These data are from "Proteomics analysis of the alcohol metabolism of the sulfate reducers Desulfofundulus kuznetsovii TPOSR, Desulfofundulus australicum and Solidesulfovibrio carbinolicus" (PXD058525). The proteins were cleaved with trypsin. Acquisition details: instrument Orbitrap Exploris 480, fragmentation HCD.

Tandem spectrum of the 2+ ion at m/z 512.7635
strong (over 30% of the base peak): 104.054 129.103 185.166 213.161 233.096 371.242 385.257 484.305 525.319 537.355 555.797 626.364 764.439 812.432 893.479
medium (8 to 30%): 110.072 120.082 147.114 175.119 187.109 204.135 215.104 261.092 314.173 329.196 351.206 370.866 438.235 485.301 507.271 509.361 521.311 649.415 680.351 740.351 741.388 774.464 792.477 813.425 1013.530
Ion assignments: 104.054 [Imm-M], 764.439 [y7], 129.103 [y1-18], 893.479 [y8], 233.096 [a2], 204.135 [y2], 521.311 [y5], 438.235 [y8-18(2+)], 261.092 [b2], 649.415 [y6], 351.206 [y3], 147.114 [y1], 120.082 [Imm-F], 187.109 [y2-17]
Leading candidate: MEDKGIFGK (prob. 99%)
Monoisotopic mass: 1023.5059 Da; Precursor mass error: +6.4 ppm; Backbone bonds with an ion: 7 of 8; Protein match: Putative sulfate exporter family transporter (C3Y92_05340, A0A4P6HJC9); Residues the ladder does not order: G5-I6
Probable second peptide in the scan: LVADTPVPGR/2 at m/z 512.80, with 175.119 [y1], 213.161 [b2], 329.196 [y3], 525.319 [y5], 626.364 [y6], 812.432 [y8]